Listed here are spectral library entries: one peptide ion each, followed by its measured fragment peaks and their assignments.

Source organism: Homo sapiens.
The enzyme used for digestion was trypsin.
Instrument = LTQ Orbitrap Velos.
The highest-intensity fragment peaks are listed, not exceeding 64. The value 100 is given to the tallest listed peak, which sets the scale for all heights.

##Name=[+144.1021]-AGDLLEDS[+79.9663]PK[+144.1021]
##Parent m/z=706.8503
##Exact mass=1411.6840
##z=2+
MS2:
[101.9797,2.3%]
[112.9341,2.2%]
[119.6061,2.3%]
[130.4623,2.1%]
[145.1077,17.6%]
[145.1171,4.3%]
[147.1714,2.3%]
[162.3151,2.3%]
[166.8749,2.3%]
[182.3141,3.1%]
[184.4260,2.5%]
[188.1503,4.3%] = a1
[205.4900,2.4%]
[228.1817,4.1%]
[247.6453,2.2%]
[290.1956,3.3%]
[291.2154,35.2%] = y1
[316.2151,3.7%]
[341.0146,2.6%]
[348.2365,10.6%]
[370.2557,3.2%] = y2-H2O
[388.1958,62.9%] = b3
[388.2685,37.3%] = y2
[389.2652,4.6%]
[404.6996,2.6%]
[404.7414,2.7%]
[429.0887,100.0%]
[434.3612,2.2%]
[444.3735,4.9%]
[447.0994,4.4%]
[457.2895,5.1%] = y3-H3PO4
[501.2794,19.4%] = b4
[517.3057,4.2%]
[555.2880,6.6%]
[572.3151,5.4%] = y4-H3PO4
[614.3615,7.0%] = b5
[690.0823,3.0%]
[743.3849,3.3%]
[754.0599,2.9%]
[858.4306,2.5%] = b7
[892.1935,2.5%]
[933.1562,2.5%]
[1006.6328,2.5%]
[1054.0472,2.2%]
Confidence: very strong, 99%